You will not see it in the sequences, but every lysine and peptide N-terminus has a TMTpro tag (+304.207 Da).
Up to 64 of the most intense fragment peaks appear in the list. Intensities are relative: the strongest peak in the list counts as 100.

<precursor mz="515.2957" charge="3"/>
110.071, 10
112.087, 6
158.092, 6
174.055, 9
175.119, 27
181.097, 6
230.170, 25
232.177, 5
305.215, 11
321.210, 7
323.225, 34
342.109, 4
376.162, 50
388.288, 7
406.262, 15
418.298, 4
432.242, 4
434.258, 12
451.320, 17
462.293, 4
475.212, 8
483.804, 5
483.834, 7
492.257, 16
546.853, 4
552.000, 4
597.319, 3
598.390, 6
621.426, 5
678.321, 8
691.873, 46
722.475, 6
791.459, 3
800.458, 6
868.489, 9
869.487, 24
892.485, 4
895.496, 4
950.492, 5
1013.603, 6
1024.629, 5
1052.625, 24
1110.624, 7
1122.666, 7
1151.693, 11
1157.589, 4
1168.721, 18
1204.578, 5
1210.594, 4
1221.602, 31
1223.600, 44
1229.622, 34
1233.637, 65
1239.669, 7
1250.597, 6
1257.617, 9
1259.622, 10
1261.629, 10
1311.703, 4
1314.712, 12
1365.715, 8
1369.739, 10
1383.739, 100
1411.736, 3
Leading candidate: EKGEVW(diox)R
Estimated confidence: highly likely, 90%
Lower-ranked matches: none in contention
Elemental formula: C56[13C]14H112N14[15N]4O20
Monoisotopic mass: 1542.8651 Da
Precursor mass error: +0.1 ppm
Observed mass: 1542.865 Da
Order not fixed by the main ion series: none
Identified fragments:
| m/z | ion |
|---|---|
| 112.087 | imm R-NH3 |
| 158.092 | y1-NH3+ |
| 175.119 | y1+ |
| 305.215 | tag ion |
| 376.162 | y2-NH3+ |
| 406.262 | a1+ |
| 434.258 | b1+ |
| 462.293 | b3++ |
| 492.257 | y3+ |
| 678.321 | y5+ |
| 1024.629 | a4+ |
| 1052.625 | b4+ |
| 1110.624 | y6+ |
| 1151.693 | b5+ |

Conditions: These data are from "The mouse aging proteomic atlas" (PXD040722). Organism of origin: Mus musculus. Experimental condition: strain: C57BL/6J; genotype: wild type; mixed in run: ages 6, 15, 24 and 30 months. Digestion: trypsin. The instrument in this experiment was Orbitrap Fusion Lumos.